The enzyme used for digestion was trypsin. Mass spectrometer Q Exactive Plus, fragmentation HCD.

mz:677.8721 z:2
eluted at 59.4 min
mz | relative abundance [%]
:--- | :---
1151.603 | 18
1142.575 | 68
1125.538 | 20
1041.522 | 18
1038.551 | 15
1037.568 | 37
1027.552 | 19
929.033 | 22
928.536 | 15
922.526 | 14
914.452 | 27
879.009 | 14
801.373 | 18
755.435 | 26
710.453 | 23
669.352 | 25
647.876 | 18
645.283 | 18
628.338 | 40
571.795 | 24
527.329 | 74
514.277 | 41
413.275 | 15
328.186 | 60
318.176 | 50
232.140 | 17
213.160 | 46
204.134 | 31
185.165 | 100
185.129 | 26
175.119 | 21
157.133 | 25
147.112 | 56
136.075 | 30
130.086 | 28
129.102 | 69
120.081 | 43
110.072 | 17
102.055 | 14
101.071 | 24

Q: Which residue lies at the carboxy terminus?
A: K (lysine).

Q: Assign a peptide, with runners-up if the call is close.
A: VLDILRPDDNGK (confidence 99%)

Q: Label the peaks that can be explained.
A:
- 147.112: y1
- 204.134: y2
- 318.176: y3
- 645.283: y6
- 801.373: y7
- 1027.552: y9
- 514.277: y9^2
- 1142.575: y10
- 571.795: y10^2
- 628.338: y11^2
- 213.160: b2
- 328.186: b3
- 710.453: b6
- 922.526: b8
- 1037.568: b9
- 1151.603: b10
- 129.102: y1-H2O
- 130.086: y1-NH3
- 1125.538: y10-NH3
- 185.165: a2
- 669.352: precursor-NH3^2